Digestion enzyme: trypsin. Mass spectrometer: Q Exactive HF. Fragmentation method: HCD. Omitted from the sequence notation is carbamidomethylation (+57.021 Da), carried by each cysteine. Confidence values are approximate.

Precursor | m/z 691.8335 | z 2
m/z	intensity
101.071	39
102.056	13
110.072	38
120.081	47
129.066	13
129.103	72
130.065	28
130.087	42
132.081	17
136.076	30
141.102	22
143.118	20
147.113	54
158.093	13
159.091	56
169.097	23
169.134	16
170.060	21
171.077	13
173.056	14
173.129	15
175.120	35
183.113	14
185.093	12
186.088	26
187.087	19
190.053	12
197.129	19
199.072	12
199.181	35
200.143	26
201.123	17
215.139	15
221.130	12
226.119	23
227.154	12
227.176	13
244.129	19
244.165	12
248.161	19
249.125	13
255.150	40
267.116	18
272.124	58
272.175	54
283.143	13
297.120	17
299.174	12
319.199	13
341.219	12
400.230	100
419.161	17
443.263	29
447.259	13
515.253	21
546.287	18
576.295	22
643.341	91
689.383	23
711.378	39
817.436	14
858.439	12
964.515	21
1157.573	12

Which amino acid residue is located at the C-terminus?
K, that is, lysine.

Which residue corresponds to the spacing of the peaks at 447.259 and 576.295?
Here the gap is 129.036, a match for glutamate (E) with its residue mass of 129.043.

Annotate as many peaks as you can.
y1 +K at 147.113; y2 +T at 248.161; y3 +A at 319.199; y4 +Q at 447.259; y5 +E at 576.295; y6 +I at 689.383; y7 +Q at 817.436; y8 +F at 964.515; b2 +DG at 173.056; b3 +V at 272.124; b4 +M[+15.9949] at 419.161; y1-H2O at 129.103; y1-NH3 at 130.087; a3 at 244.129; Q immonium at 101.071; E immonium at 102.056; F immonium at 120.081

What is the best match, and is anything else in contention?
#1 DGVM[+15.9949]FQIEQATK | 0.99
Further peaks fit a co-eluting peptide: LINANFPVDPQR, 2+, precursor 692.38. Ions: y1 at 175.120; b2 at 227.176; b3 at 341.219; y3 at 400.230; y6 at 711.378; y10 at 1157.573